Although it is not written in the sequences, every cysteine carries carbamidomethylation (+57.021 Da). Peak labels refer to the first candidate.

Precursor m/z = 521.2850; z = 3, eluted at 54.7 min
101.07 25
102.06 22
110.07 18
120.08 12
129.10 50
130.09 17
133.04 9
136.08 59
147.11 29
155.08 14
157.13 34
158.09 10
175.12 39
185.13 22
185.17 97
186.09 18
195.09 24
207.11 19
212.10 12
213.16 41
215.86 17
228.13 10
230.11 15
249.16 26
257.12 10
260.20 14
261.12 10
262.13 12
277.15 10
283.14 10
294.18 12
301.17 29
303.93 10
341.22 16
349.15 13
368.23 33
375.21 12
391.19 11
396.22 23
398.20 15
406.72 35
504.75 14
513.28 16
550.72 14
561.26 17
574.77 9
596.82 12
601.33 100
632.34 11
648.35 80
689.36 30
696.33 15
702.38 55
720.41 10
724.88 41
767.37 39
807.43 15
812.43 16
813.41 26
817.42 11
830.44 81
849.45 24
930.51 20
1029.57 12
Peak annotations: 136.08 imm. Y; 129.10 y1-H2O; 724.88 y12++; 157.13 a2; 689.36 y11++; 147.11 y1; 185.13 b2; 102.06 imm. E; 930.51 y7; 110.07 imm. H; 130.09 y1-NH3; 349.15 internal NAY; 1029.57 y8; 120.08 imm. F; 596.82 y9++; 817.42 y6; 632.34 b6; 257.12 internal ANA
What it could be:
* IANAYVIKEHFEK | 98%
Modifications: none
Precursor mass error: +2.0 ppm
Matched intensity: 27%
Bond coverage: 7 of 12
Source protein: Regulator of microtubule dynamics protein 1 (Rmdn1, Q9DCV4)
Position in protein: 179-191
Organism: Mus musculus
Neutral mass: 1560.833 Da
Order not fixed by the main ion series: N3-A4, K8-E12
Probably mixed in: LVQTPLTDR [z=2] - 175.12 y1; 213.16 b2; 341.22 b3; 391.19 y3; 601.33 y5; 702.38 y6; 830.44 y7

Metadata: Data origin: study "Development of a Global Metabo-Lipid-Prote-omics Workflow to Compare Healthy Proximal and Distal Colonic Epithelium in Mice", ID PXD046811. organism=Mus musculus. Proximal and distal colonic epithelium of healthy wild-type mice were compared using a combined metabolomics, lipidomics and proteomics workflow. Each colon region was sampled from four mice in three biopsies each. The proteomics data are label-free. Recorded for this sample: genotype: wild type; health: healthy. Enzyme: trypsin. Peptides were fragmented with HCD and the spectra were recorded on Q Exactive HF-X.